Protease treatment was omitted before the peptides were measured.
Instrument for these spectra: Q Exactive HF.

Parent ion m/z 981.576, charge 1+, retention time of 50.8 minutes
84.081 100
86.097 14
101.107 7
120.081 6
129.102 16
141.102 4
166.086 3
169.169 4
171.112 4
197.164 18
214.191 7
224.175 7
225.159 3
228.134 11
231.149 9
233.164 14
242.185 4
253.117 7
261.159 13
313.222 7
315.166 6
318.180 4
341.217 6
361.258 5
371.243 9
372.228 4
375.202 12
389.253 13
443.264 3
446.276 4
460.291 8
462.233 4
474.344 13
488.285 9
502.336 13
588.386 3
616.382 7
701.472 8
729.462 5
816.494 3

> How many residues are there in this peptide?
The peptide has 9 residues.

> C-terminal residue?
F (phenylalanine).

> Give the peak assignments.
166.086 is y1 | 253.117 is y2 | 242.185 is b2 | 389.253 is b3 | 502.336 is b4 | 616.382 is b6 | 729.462 is b7 | 816.494 is b8 | 462.233 is y5-H2O | 101.107 is a1 | 214.191 is a2 | 361.258 is a3 | 474.344 is a4 | 588.386 is a6 | 701.472 is a7 | 228.134 is int(IGG) | 315.166 is int(GGLS) | 318.180 is int(FIG) | 341.217 is int(IGGL) | 375.202 is int(FIGG) | 84.081 is K-NH3 immonium | 86.097 is L/I immonium | 120.081 is F immonium

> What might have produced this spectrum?
1. KLFIGGLSF	0.99

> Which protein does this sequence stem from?
Heterogeneous nuclear ribonucleoprotein A1 (HNRNPA1, P09651), residues 15 to 23 (other genes whose proteins hold it: 4).